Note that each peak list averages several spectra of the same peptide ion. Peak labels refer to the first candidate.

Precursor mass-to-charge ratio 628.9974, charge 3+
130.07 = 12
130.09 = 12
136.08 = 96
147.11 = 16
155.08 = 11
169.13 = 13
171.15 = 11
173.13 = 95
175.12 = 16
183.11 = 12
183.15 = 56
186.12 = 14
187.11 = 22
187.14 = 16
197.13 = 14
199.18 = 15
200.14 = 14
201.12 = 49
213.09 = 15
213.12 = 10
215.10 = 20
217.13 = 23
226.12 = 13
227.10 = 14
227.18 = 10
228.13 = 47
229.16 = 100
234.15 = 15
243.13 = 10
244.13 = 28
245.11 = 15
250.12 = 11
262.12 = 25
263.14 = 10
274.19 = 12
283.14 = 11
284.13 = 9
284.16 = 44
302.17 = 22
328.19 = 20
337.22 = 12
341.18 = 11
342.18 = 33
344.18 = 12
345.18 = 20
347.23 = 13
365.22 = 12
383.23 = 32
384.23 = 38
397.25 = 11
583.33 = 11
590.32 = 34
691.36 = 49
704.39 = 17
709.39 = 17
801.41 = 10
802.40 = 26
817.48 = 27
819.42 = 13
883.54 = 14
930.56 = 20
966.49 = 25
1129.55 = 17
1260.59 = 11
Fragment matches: y1 = 147.11; y2 = 234.15; y3 = 347.23; y6 = 590.32; y7 = 691.36; y8 = 819.42; y9 = 966.49; y10 = 1129.55; y11 = 1260.59; b2 = 201.12; b3 = 302.17; y1-NH3 = 130.09; y8-H2O = 801.41; y8-NH3 = 802.40; b2-H2O = 183.11; b3-H2O = 284.16; b4-H2O = 397.25; a2 = 173.13; internal PLM = 342.18; immonium Y = 136.08
ID: SLTLPLMYFQTGADLSK
Est. probability: 0.99
Mods: none
Calculated mass: 1883.9703 Da
Explained intensity: 41%

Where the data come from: The sample material stems from Escherichia coli. The experiment used HCD for fragmentation.